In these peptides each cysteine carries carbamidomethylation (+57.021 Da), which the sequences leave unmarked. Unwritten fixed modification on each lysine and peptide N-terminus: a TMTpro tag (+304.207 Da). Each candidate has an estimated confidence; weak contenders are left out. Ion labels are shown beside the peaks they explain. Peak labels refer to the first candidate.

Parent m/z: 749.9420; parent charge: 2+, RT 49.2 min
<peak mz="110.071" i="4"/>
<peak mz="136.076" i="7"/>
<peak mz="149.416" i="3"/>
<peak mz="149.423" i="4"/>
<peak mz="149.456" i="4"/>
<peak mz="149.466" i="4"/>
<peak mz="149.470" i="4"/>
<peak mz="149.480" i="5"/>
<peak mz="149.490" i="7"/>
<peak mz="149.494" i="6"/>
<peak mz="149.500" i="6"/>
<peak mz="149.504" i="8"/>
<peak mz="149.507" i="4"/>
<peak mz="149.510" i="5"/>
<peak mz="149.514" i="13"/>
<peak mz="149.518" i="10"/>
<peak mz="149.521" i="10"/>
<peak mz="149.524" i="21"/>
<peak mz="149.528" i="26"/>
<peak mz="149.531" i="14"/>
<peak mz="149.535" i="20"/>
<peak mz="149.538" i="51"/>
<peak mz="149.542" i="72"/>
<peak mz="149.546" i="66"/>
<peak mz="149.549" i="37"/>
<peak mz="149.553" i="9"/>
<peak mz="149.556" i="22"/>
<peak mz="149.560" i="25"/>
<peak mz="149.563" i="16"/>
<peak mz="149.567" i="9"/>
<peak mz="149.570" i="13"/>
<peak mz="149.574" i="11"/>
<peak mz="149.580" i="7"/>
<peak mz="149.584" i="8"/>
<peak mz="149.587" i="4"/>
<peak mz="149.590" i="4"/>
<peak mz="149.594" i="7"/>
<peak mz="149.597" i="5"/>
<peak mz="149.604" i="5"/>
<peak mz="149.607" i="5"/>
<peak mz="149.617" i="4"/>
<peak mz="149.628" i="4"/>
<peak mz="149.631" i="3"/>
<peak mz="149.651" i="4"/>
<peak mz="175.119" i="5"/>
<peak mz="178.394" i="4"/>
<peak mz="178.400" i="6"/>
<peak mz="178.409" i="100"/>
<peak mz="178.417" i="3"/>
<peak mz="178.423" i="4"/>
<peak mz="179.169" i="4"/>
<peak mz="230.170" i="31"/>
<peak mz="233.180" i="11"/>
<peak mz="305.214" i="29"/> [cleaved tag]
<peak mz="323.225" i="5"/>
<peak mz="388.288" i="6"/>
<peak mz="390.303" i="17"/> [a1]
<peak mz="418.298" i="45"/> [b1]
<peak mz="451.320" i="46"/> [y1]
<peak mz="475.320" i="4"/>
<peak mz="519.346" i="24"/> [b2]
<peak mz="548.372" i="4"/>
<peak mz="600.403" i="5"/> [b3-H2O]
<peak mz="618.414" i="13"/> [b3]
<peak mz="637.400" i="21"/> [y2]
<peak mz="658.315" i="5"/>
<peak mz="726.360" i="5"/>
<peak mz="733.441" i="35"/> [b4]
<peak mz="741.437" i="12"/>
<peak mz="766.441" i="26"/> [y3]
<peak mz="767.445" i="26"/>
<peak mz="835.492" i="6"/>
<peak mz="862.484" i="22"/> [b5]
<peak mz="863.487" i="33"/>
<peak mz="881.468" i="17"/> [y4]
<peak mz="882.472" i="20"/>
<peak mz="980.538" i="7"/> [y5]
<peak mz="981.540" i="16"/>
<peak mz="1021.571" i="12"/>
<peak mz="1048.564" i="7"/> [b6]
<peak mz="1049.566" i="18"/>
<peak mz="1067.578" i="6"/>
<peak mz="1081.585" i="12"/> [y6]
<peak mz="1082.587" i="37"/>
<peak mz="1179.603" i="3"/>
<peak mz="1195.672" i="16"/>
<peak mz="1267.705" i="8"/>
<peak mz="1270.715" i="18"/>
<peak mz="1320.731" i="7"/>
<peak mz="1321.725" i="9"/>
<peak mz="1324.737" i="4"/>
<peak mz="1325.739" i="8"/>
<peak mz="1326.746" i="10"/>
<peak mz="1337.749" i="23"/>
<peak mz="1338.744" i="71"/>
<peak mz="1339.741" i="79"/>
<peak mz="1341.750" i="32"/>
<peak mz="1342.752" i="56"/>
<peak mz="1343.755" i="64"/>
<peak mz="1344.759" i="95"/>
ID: LTVDEWK (99%)
Elemental formula: C57[13C]14H113N11[15N]4O19; Monoisotopic mass: 1497.8688 Da; Intensity explained: 18%; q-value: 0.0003; From protein: Mitogen-activated protein kinase 13 (MAPK13, O15264); Species: Homo sapiens; Residues the ladder does not order: none

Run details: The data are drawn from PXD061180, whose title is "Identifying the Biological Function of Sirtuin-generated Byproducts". Sample organism: Homo sapiens. Recorded for this sample: strain: HCT116; material: cell lysate; extract: soluble fraction after 48-58 °C heat gradient; multiplexed treatments: water control, O-acetyl-ADP-ribose, ADP-ribose, nicotinamide, NAD, AMP (1 mM each). The sample was digested using trypsin. Mass spectrometer: Orbitrap Fusion Lumos. Fragmentation method: HCD.